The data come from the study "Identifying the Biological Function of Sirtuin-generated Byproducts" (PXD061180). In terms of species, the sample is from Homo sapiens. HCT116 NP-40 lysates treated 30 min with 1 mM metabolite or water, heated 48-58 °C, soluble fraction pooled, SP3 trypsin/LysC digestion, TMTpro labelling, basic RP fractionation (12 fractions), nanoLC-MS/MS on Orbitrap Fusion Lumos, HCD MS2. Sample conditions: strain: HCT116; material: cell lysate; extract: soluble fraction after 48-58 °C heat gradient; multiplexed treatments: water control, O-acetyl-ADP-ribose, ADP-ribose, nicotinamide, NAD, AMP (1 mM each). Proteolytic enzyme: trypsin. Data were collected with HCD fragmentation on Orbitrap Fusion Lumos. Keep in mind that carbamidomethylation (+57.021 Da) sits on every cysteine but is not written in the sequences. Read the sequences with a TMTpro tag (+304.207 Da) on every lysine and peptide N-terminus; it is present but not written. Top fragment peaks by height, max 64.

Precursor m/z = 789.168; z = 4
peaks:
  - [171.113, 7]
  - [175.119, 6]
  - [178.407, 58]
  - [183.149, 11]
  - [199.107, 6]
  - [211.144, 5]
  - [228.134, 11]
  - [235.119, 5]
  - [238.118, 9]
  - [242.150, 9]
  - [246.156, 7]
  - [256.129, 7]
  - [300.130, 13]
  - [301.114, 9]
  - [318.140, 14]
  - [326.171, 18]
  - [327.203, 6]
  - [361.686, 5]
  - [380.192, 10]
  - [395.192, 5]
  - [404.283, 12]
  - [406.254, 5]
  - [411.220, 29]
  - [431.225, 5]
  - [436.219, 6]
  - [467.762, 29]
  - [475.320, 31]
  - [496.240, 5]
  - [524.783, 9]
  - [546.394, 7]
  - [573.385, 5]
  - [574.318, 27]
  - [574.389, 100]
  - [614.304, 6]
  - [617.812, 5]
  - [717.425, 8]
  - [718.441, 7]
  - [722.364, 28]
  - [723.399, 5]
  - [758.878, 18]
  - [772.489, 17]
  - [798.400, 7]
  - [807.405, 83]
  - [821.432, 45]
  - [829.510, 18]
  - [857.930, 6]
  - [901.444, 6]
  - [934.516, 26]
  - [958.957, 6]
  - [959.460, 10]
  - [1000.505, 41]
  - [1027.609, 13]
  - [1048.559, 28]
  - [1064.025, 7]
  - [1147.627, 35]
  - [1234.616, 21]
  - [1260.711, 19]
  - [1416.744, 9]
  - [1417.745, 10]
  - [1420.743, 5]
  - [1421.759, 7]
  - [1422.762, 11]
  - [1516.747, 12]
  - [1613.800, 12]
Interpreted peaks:
AV internal: 171.11
y1: 175.12
PL-28 internal: 183.15
PT internal: 199.11
PL internal: 211.14
PH internal: 235.12
PTG-18 internal: 238.12
y2: 246.16
PTG internal: 256.13
PLD internal: 326.17
PPGGA internal: 380.19
b1: 404.28
b2: 475.32
a3: 546.39
b3: 574.39
y11^2+: 617.81
y15^2+: 758.88
b5: 772.49
y16-18^2+: 798.40
y16^2+: 807.41
b6: 829.51
y17^2+: 857.93
y18^2+: 901.44
y19^2+: 958.96
y19^2+ iso1: 959.46
y9: 1000.51
b8: 1027.61
y21^2+: 1064.03
y11: 1234.62
y15: 1516.75
y16: 1613.80
Top candidate: VAVPTGPTPLDSTPPGGAPHPLTGQEEAR, secure
Theoretical neutral mass: 3152.6427 Da | Intensity explained: 51% | Cleavages seen: 15 of 28 | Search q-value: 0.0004 | From protein: Ubiquitin carboxyl-terminal hydrolase 19 (USP19, O94966) | Protein's organism: Homo sapiens | Neutral mass: 3152.643 Da